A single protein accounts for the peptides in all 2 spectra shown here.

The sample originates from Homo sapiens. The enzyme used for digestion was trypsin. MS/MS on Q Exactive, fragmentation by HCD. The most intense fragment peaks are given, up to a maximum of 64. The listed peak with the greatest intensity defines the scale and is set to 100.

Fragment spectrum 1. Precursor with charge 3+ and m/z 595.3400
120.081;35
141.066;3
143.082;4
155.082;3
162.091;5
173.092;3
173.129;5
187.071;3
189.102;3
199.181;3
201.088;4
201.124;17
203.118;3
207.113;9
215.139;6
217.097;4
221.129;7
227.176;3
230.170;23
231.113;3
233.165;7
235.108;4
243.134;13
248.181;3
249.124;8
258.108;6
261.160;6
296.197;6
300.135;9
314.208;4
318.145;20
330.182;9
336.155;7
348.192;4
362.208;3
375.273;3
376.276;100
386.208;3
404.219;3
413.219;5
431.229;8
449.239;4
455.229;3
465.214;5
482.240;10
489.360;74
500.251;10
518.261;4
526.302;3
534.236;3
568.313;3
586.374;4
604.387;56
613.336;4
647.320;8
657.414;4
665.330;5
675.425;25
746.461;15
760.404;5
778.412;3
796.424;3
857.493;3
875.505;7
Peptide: FSTFLSLLEAADLK[+229.1629] - very strong
What each peak is: y1 376.276 | y2 489.360 | y3 604.387 | y4 675.425 | y5 746.461 | y6 875.505 | b2 235.108 | b3 336.155 | b7 796.424 | y3-H2O 586.374 | y4-H2O 657.414 | y6-H2O 857.493 | b2-H2O 217.097 | b3-H2O 318.145 | b4-H2O 465.214 | b6-H2O 665.330 | b7-H2O 778.412 | a2 207.113 | int AA 143.082 | int EA-CO 173.092 | int LS-CO 173.129 | int AD 187.071 | int LL-CO 199.181 | int EA 201.088 | int LS 201.124 | int LE-CO 215.139 | int TF-CO 221.129 | int LL 227.176 | int TF-H2O 231.113 | int FL-CO 233.165 | int LE 243.134 | int TF 249.124 | int AAD 258.108 | int FL 261.160 | int LSL-H2O 296.197 | int LSL 314.208 | int FLS-H2O 330.182 | int FLS 348.192 | int TFL 362.208 | int STFL 449.239 | Imm-F 120.081 | cleaved tag 230.170

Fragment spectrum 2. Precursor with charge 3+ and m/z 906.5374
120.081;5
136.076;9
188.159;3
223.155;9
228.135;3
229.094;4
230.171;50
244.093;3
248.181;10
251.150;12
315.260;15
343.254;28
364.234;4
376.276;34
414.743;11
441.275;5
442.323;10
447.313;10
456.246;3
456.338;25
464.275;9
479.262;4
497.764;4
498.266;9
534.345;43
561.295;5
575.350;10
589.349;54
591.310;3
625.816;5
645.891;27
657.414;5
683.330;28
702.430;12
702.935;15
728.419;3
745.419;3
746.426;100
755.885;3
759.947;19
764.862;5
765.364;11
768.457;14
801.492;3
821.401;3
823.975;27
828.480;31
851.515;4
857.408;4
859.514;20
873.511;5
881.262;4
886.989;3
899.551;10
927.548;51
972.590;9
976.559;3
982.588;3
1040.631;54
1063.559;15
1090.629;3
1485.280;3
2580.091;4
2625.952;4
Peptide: [+229.1629]-IVTNNGVIHLIDQVLIPDSAK[+229.1629] - very strong
What each peak is: y1 376.276 | y2 447.313 | y3 534.345 | y5 746.426 | y6 859.514 | y7 972.590 | b1 343.254 | b2 442.323 | b4 657.414 | b6 828.480 | b7 927.548 | b8 1040.631 | b9++ 589.349 | b10++ 645.891 | b11++ 702.430 | b12++ 759.947 | b13++ 823.975 | b14++ 873.511 | y5-H2O 728.419 | a1 315.260 | a7 899.551 | int IH-CO 223.155 | int QV 228.135 | int NN 229.094 | int DQ 244.093 | int IH 251.150 | int IHL 364.234 | int IDQV 456.246 | int HLID 479.262 | cleaved tag 230.171 | b11++ isotope 702.935

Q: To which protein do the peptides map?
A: Periostin (POSTN, Q15063).

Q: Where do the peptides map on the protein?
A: IVTNNGVIHLIDQVLIPDSAK (351-371), FSTFLSLLEAADLK (509-522).

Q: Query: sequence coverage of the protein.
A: In residues: 35 of 836, or 4%.